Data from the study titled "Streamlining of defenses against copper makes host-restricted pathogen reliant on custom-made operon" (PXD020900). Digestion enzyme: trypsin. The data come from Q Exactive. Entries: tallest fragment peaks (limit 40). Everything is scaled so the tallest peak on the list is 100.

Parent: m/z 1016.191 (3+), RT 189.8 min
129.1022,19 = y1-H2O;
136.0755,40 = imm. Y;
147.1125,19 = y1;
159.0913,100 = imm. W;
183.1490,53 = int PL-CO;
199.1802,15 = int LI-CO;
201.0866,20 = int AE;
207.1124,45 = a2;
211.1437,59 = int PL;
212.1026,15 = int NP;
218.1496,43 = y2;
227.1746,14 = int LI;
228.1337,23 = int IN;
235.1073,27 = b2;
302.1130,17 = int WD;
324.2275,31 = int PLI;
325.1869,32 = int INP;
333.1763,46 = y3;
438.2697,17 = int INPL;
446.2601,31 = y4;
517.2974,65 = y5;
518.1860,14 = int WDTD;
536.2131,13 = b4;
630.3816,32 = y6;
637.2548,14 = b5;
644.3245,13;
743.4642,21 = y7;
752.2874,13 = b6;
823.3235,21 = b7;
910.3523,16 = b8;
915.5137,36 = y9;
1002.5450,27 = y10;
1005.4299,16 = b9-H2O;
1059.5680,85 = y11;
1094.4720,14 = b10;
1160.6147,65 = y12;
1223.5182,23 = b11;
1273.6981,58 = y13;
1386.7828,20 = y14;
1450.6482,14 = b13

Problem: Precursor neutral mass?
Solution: 3045.551 Da, which is the difference m/z − 1.00728 multiplied by 3.

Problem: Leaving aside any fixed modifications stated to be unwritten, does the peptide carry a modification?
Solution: No, there is none to report.

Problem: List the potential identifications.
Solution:
  AYWDTDASLAEINPLILTGSGDIIALDAK 0.99

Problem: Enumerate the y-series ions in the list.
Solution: y1, y2, y3, y4, y5, y6, y7, y9, y10, y11, y12, y13 and y14.

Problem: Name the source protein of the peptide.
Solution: Succinate--CoA ligase [ADP-forming] subunit beta (sucC, Q7WKM5), residues 187 to 215.

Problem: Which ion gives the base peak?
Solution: The ion at m/z 159.0913 is imm. W, corresponding to the immonium ion of tryptophan.